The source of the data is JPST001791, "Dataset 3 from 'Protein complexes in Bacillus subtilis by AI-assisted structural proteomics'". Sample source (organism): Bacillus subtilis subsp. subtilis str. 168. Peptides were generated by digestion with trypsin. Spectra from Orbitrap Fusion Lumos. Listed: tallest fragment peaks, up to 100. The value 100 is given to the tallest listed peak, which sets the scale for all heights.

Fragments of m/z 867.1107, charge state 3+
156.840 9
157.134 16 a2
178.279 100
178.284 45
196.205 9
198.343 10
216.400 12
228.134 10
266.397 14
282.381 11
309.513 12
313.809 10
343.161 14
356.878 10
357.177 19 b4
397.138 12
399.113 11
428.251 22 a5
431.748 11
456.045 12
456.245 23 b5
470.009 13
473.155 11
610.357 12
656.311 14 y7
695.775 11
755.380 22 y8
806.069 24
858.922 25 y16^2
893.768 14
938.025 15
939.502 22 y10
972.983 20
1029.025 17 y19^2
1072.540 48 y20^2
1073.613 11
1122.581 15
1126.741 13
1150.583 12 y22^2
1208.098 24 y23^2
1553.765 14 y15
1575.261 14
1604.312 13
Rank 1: ALDGVSLQVYEGEWLAIVGHNGSGK
Certainty: 90%
Modified residues: none | Elemental formula: C116H179N31O37 | Calculated mass: 2598.3078 Da | Precursor mass error: +0.9 ppm | Share of listed intensity explained: 36% | Backbone bonds with an ion: 10 of 24 | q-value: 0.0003 | Protein match: Energy-coupling factor transporter ATP-binding protein EcfA1 (ecfA, P40735) | Precursor neutral mass: 2598.310 Da | Residues the ladder does not order: A1-L2, L7-V9, E11-L15, A16-I17, G19-K25